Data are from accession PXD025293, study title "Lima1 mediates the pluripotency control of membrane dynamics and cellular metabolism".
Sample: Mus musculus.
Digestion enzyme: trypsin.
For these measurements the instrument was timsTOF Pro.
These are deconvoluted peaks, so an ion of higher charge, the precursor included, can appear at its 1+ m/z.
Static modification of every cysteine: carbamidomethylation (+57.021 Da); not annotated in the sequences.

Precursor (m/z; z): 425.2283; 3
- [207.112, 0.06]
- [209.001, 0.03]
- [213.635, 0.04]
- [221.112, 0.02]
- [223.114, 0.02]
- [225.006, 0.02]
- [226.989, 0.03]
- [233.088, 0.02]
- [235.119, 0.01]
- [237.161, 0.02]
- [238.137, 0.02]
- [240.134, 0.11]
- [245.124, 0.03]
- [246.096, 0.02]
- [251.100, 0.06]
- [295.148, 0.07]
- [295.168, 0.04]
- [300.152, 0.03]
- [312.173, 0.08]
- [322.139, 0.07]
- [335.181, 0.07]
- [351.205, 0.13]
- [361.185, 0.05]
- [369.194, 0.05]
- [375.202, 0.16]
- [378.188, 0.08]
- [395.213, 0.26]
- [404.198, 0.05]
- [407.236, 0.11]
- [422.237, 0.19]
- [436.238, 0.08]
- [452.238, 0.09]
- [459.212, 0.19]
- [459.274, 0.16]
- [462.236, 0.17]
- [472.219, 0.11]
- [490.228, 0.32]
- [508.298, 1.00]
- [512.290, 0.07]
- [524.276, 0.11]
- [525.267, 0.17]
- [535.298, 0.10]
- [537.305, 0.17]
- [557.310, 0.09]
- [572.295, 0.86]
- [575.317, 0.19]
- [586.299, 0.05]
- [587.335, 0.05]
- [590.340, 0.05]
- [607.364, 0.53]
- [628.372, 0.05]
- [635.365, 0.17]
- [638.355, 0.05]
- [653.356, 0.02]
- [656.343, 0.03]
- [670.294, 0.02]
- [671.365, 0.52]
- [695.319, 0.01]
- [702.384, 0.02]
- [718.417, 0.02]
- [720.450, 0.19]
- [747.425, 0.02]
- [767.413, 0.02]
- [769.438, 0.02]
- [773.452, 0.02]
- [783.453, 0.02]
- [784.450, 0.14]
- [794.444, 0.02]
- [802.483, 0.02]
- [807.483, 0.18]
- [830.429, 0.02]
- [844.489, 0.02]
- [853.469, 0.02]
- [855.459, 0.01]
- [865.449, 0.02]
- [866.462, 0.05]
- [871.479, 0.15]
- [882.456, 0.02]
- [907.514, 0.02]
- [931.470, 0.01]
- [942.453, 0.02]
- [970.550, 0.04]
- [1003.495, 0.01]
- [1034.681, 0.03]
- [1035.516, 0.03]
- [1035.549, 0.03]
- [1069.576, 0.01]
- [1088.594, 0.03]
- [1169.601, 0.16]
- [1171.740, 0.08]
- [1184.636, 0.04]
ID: PAAYSLVIM[Oxidation]HR, very strong
Formula: C57H92N16O15S; Precursor error: -1.4 ppm; Intensity explained: 57%; Backbone bonds with an ion: 7 of 10; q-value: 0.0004; Species: Mus musculus; Precursor neutral mass: 1272.663 Da; Peptide ends: one end was not made by the enzyme; Stretches of unproven order: P1-A3, H10-R11
Annotated peaks: 508.30: y_4-CH4SO, 572.30: y_4, 607.36: y_5-CH4SO, 671.37: y_5, 490.23: b_5, 395.21: y_3-CH4SO, 720.45: y_6-CH4SO, 459.21: y_3, 807.48: y_7-CH4SO, 462.24: a_5, 871.48: y_7, 784.45: y_6, 472.22: b_5-H2O, 240.13: b_3, 312.17: y_2, 295.15: y_2-NH3, 322.14: int AYS, 970.55: y_8-CH4SO, 702.38: b_7, 853.47: y_7-H2O